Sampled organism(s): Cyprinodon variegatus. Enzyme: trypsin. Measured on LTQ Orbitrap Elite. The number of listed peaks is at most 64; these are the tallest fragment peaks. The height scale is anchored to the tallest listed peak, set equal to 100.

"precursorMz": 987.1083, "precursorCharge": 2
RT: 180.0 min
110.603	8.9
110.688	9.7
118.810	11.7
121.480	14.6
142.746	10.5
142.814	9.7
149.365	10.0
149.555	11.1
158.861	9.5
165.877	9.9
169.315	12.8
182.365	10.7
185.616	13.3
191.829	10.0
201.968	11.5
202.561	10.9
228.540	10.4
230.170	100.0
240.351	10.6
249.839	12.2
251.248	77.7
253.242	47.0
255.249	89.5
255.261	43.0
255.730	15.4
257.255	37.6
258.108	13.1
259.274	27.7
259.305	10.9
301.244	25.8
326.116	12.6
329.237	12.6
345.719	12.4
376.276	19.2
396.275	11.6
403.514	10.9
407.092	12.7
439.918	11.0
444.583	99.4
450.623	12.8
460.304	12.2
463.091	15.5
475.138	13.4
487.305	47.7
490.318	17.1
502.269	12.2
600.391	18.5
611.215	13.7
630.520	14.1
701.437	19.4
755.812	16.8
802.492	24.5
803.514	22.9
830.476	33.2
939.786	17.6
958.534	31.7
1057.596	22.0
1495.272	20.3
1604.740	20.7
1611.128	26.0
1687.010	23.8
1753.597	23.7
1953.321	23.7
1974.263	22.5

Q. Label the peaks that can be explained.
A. 376.276: y1; 490.318: y2; 803.514: y5; 329.237: b1; 487.305: b3; 600.391: b4; 701.437: b5; 830.476: b6; 958.534: b7; 1057.596: b8; 301.244: a1; 230.170: cleaved tag

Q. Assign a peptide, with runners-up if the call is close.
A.
  (tmt)-VASITEQVLTLVNK(tmt): 99%

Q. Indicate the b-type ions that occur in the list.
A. b1, b3, b4, b5, b6, b7 and b8.

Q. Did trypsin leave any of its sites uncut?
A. Zero.

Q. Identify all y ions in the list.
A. y1, y2 and y5.